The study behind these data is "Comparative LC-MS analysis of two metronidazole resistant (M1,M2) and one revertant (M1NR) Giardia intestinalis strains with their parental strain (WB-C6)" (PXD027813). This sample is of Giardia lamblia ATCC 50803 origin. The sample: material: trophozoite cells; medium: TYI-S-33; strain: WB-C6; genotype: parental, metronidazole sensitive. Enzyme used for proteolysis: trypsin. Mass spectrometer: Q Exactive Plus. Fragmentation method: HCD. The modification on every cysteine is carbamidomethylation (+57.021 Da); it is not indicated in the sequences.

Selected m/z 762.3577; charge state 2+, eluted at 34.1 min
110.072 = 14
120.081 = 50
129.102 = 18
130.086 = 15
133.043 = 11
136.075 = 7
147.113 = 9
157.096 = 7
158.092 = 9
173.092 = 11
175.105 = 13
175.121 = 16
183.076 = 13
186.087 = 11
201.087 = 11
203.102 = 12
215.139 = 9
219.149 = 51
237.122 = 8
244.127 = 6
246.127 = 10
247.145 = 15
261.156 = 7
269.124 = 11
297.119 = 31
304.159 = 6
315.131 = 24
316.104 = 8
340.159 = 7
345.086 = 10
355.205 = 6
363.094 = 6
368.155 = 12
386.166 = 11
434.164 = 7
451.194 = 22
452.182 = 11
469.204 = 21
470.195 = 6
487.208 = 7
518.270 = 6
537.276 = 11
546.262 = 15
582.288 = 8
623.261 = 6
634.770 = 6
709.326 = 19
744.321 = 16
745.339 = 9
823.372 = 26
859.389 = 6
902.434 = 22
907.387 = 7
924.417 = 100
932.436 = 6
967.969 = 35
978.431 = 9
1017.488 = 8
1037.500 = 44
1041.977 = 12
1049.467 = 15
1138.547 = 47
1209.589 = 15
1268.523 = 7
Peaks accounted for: {"175.121": "y_1 +R", "304.159": "y_2 +E", "546.262": "y_4 +NQ", "709.326": "y_5 +Y", "823.372": "y_6 +N", "924.417": "y_7 +T", "1037.500": "y_8 +I", "1138.547": "y_9 +T", "1209.589": "y_10 +A", "201.087": "b_2 +EA", "315.131": "b_3 +N", "386.166": "b_4 +A", "487.208": "b_5 +T", "158.092": "y_1-NH3", "907.387": "y_7-NH3", "183.076": "b_2-H2O", "297.119": "b_3-H2O", "368.155": "b_4-H2O", "469.204": "b_5-H2O", "582.288": "b_6-H2O", "173.092": "a_2", "186.087": "int. AN", "215.139": "int. TI", "136.075": "imm. Y"}
Top candidate: EANATITNYNQER
Confidence: almost certain
Other candidates: -
Error: -0.2 ppm | Cleavages seen: 10 of 12 | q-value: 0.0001 | Protein: Uncharacterized protein (GL50803_0017403, A8B8L6) | Residues: 829-841 | Observed mass: 1522.701 Da | Order taken from the database: E1-A2, N10-Q11